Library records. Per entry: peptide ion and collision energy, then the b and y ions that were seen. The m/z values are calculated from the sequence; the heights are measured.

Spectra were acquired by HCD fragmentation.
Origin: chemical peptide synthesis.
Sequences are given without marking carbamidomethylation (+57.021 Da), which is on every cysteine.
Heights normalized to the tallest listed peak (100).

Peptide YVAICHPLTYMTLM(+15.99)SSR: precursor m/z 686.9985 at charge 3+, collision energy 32
(898.928, 100) (y15^2+)
(1315.638, 73) (y11)
(263.139, 72) (b2)
(899.422, 55) (b15^2+)
(710.350, 30) (y6)
(841.391, 21) (y7)
(841.403, 21) (b7)
(175.119, 20) (y1)
(1105.502, 17) (y9)
(496.218, 17) (y4)
(806.868, 17) (y13^2+)
(948.462, 16) (y16^2+)
(726.852, 15) (y12^2+)
(334.176, 15) (b3)
(1004.454, 13) (y8)
(1218.586, 12) (y10)
(1218.598, 12) (b10)
(609.302, 12) (y5)
(658.323, 10) (y11^2+)
(262.151, 7) (y2)
(349.183, 6) (y3)

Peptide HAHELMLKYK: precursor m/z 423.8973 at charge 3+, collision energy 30
(475.205, 100) (b4)
(294.648, 64) (b5^2+)
(682.396, 64) (y5)
(310.176, 61) (y2)
(238.106, 61) (b4^2+)
(551.355, 57) (y4)
(588.289, 49) (b5)
(209.103, 48) (b2)
(346.162, 43) (b3)
(147.113, 41) (y1)
(438.271, 34) (y3)
(719.329, 30) (b6)
(795.480, 18) (y6)
(173.585, 17) (b3^2+)
(832.413, 16) (b7)
(531.294, 11) (y8^2+)
(360.168, 10) (b6^2+)
(341.701, 9) (y5^2+)
(562.289, 8) (b9^2+)
(566.813, 5) (y9^2+)
(924.522, 3) (y7)
(276.181, 3) (y4^2+)
(398.243, 3) (y6^2+)

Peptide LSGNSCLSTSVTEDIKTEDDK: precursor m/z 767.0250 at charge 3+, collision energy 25
(1049.976, 100) (y19^2+)
(964.444, 78) (y17^2+)
(784.370, 77) (y14^2+)
(1093.492, 69) (y20^2+)
(840.912, 53) (y15^2+)
(920.928, 53) (y16^2+)
(735.352, 51) (y6)
(262.140, 38) (y2)
(201.123, 35) (b2)
(1019.468, 18) (b19^2+)
(963.463, 16) (y8)
(147.113, 13) (y1)
(607.257, 12) (y5)

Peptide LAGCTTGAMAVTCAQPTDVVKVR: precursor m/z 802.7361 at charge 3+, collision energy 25
(1111.540, 100) (y21^2+)
(913.547, 92) (y8)
(901.966, 86) (y17^2+)
(1003.014, 82) (y19^2+)
(952.490, 68) (y18^2+)
(185.128, 56) (b2)
(457.277, 37) (y8^2+)
(837.937, 31) (y15^2+)
(772.417, 25) (y14^2+)
(402.181, 20) (b4)
(1041.605, 18) (y9)
(1147.058, 17) (y22^2+)
(687.364, 17) (y12^2+)
(873.456, 16) (y16^2+)
(242.150, 16) (b3)
(1083.029, 16) (y20^2+)
(934.412, 15) (b10)
(736.898, 14) (y13^2+)
(1373.721, 14) (y12)
(1033.480, 13) (b11)
(1272.673, 11) (y11)
(175.119, 9) (y1)
(863.375, 9) (b9)
(604.276, 9) (b6)
(402.282, 8) (y3)
(600.419, 8) (y5)
(503.228, 6) (b5)
(501.351, 6) (y4)
(636.840, 6) (y11^2+)

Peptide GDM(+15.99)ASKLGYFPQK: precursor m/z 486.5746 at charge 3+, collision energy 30
(372.224, 100) (y3)
(739.377, 55) (y6)
(569.816, 52) (y10^2+)
(643.334, 46) (y11^2+)
(519.293, 36) (y4)
(852.461, 35) (y7)
(534.298, 32) (y9^2+)
(147.113, 27) (y1)
(320.091, 21) (b3)
(173.056, 19) (b2)
(682.356, 15) (y5)
(490.782, 13) (y8^2+)
(260.150, 8) (y4^2+)
(478.160, 8) (b5)
(939.424, 8) (b9)
(275.171, 4) (y2)
(186.616, 3) (y3^2+)
(391.128, 3) (b4)

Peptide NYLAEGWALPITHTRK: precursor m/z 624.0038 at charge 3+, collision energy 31
(852.505, 100) (y7)
(740.407, 41) (y13^2+)
(796.949, 41) (y14^2+)
(391.198, 30) (b3)
(278.114, 27) (b2)
(1036.626, 18) (y9)
(965.589, 18) (y8)
(704.888, 17) (y12^2+)
(640.367, 16) (y11^2+)
(426.756, 16) (y7^2+)
(642.368, 11) (y5)
(483.298, 7) (y8^2+)
(518.817, 5) (y9^2+)
(541.320, 4) (y4)
(147.113, 4) (y1)
(611.856, 4) (y10^2+)
(462.235, 4) (b4)
(404.262, 4) (y3)
(755.452, 2) (y6)
(1279.727, 2) (y11)
(878.481, 1) (y15^2+)

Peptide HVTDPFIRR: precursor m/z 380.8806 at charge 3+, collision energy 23
(344.716, 100) (y5^2+)
(453.209, 32) (b4)
(452.754, 13) (y7^2+)
(502.288, 10) (y8^2+)
(237.135, 10) (b2)
(175.119, 4) (y1)
(402.230, 1) (y6^2+)

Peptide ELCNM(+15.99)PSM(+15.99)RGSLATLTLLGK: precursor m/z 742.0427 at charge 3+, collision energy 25
(780.943, 100) (y15^2+)
(911.482, 29) (y17^2+)
(991.497, 25) (y18^2+)
(243.134, 16) (b2)
(816.519, 12) (y8)
(745.482, 11) (y7)
(854.460, 8) (y16^2+)
(147.113, 8) (y1)
(644.434, 6) (y6)
(615.382, 6) (y12^2+)
(204.134, 5) (y2)
(929.603, 5) (y9)
(664.243, 5) (b5)
(403.165, 5) (b3)
(317.218, 4) (y3)
(897.913, 4) (b16^2+)
(732.416, 4) (y14^2+)
(430.302, 4) (y4)
(531.350, 3) (y5)